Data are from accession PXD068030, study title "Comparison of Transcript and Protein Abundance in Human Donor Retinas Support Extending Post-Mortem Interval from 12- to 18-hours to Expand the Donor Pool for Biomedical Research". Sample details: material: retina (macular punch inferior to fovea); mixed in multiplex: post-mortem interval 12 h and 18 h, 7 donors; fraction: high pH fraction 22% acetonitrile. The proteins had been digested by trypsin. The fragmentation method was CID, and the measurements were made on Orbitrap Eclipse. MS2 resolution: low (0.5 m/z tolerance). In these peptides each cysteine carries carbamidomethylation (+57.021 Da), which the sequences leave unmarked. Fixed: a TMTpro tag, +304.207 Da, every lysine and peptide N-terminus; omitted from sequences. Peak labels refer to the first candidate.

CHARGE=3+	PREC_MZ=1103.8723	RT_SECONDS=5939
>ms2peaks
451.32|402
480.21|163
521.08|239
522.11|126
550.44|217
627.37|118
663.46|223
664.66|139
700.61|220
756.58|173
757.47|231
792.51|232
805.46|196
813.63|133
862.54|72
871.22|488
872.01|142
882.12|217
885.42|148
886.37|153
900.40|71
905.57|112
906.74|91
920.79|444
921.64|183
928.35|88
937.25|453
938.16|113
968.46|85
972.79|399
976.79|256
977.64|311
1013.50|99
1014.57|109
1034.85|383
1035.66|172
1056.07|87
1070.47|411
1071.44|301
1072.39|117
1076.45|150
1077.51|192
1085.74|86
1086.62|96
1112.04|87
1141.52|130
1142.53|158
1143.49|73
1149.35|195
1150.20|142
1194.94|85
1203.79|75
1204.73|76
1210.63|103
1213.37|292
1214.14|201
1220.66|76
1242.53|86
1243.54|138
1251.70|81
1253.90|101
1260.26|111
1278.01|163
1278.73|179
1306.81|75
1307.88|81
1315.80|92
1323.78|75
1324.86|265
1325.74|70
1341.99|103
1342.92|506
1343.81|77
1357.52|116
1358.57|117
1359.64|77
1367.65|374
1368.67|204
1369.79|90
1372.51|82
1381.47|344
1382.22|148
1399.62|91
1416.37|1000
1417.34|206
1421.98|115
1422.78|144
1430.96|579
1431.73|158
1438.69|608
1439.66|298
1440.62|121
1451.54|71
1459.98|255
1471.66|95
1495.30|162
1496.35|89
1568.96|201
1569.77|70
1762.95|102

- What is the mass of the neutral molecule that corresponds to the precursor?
  3308.595 Da, i.e. (m/z − 1.00728) × 3.

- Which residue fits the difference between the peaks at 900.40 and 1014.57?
  Observed 114.17, residue mass 114.04, matched to asparagine (N).

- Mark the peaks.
  480.21 is y4 | 627.37 is y5 | 885.42 is y7 | 1013.50 is y8 | 1070.47 is y9 | 1141.52 is y10 | 1242.53 is y11 | 1357.52 is y12 | 900.40 is b5 | 1014.57 is b6 | 1142.53 is b7 | 1399.62 is b9 | 700.61 is b9(2+) | 813.63 is b11(2+) | 871.22 is b12(2+) | 920.79 is b13(2+) | 1034.85 is b15(2+) | 1149.35 is b18(2+) | 1213.37 is b19(2+) | 1278.01 is b20(2+) | 1071.44 is y9 isotope | 1143.49 is b7 isotope | 1358.57 is y12 isotope

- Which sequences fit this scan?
  HTEIDNQWAILDVLDTAGQEEFSAM[+15.9949]R [0.99]

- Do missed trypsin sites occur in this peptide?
  Zero.

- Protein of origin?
  Ras-related protein M-Ras (MRAS, O14807), residues 53 to 78.

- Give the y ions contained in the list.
  y4, y5, y7, y8, y9, y10, y11 and y12.